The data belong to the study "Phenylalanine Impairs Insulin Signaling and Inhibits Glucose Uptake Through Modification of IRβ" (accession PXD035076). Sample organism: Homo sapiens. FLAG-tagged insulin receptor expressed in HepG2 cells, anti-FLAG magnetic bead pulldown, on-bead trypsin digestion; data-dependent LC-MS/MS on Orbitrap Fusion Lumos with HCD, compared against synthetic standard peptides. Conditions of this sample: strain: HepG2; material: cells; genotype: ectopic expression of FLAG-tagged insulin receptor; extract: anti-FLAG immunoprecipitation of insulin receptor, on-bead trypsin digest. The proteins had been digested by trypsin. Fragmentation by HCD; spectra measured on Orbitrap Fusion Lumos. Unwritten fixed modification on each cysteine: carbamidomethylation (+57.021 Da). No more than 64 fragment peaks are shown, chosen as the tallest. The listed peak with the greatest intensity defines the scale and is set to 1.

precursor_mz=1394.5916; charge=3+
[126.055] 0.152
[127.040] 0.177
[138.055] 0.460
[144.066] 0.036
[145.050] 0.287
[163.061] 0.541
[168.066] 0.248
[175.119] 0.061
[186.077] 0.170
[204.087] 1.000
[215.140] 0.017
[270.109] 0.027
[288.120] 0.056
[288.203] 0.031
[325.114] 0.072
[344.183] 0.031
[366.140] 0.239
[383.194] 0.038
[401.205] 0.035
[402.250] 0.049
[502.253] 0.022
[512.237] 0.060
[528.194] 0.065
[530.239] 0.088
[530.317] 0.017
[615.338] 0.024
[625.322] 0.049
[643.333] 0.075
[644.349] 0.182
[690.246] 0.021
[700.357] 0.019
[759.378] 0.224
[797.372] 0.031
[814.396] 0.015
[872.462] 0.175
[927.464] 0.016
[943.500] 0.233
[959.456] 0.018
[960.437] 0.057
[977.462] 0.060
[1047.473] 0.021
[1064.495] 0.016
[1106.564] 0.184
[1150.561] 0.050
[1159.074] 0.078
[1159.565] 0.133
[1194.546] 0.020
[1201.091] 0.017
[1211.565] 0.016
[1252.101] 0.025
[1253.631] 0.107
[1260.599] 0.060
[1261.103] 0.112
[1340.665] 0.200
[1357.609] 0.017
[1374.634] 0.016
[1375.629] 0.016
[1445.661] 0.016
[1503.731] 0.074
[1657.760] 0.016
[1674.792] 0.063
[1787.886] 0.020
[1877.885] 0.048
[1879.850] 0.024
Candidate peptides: unidentified
Neutral mass: 4180.753 Da